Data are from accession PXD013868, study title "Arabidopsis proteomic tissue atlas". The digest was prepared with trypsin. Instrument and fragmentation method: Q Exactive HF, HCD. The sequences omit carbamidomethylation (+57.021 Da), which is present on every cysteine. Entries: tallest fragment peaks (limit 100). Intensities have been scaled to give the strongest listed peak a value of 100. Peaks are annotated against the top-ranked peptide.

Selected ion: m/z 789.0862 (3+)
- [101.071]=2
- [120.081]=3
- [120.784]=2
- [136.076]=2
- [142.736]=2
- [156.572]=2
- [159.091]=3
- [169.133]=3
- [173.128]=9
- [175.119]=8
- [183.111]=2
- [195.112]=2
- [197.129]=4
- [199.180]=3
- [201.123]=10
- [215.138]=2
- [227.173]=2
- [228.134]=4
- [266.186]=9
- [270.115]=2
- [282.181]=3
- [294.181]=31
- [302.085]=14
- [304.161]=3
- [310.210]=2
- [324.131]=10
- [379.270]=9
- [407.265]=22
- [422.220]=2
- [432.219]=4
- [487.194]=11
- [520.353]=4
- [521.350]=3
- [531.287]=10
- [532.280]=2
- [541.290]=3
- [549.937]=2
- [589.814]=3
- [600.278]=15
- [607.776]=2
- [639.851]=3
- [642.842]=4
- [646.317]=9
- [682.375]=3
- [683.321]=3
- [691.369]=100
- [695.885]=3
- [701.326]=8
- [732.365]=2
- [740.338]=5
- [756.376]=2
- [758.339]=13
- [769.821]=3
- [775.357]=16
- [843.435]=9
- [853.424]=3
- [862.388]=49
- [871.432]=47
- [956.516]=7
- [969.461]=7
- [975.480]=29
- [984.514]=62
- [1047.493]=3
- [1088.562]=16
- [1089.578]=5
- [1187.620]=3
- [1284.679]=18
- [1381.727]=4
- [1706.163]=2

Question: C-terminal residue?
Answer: Arginine [R].

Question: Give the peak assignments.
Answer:
| m/z | ion |
|---|---|
| 175.12 | y1 |
| 304.16 | y2 |
| 432.22 | y3 |
| 531.29 | y4 |
| 646.32 | y5 |
| 775.36 | y6 |
| 862.39 | y7 |
| 975.48 | y8 |
| 1088.56 | y9 |
| 1187.62 | y10 |
| 1284.68 | y11 |
| 642.84 | y11++ |
| 1381.73 | y12 |
| 691.37 | y12++ |
| 324.13 | b3 |
| 487.19 | b4 |
| 600.28 | b5 |
| 701.33 | b6 |
| 758.34 | b7 |
| 871.43 | b8 |
| 984.51 | b9 |
| 541.29 | b10++ |
| 589.81 | b11++ |
| 695.89 | b13++ |
| 683.32 | b6-H2O |
| 740.34 | b7-H2O |
| 853.42 | b8-H2O |
| 532.28 | b10-H2O++ |
| 843.44 | a8 |
| 956.52 | a9 |
| 169.13 | int PV-CO |
| 173.13 | int LS-CO |
| 183.11 | int LS-H2O |
| 195.11 | int PP |
| 197.13 | int PV |
| 199.18 | int LL-CO |
| 201.12 | int LS |
| 215.14 | int LT |
| 227.17 | int LL |
| 228.13 | int VQ |
| 294.18 | int PPV |
| 310.21 | int PVI |
| 407.27 | int LPPV |
| 520.35 | int PPVIL |
| 101.07 | Q immonium |
| 136.08 | Y immonium |

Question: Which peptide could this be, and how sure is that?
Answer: DAHYLTGLLPPVILSQ[+0.9840]DVQER
Reliability: confident

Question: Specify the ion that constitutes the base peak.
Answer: m/z 691.369: y12++, the last 12 residues (PPVILSQDVQER), charge 2+.

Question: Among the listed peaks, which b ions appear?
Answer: b3, b4, b5, b6, b7, b8, b9, b10, b11 and b13.

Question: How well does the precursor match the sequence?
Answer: Against the calculated m/z of 789.0848, the error is +1.8 ppm.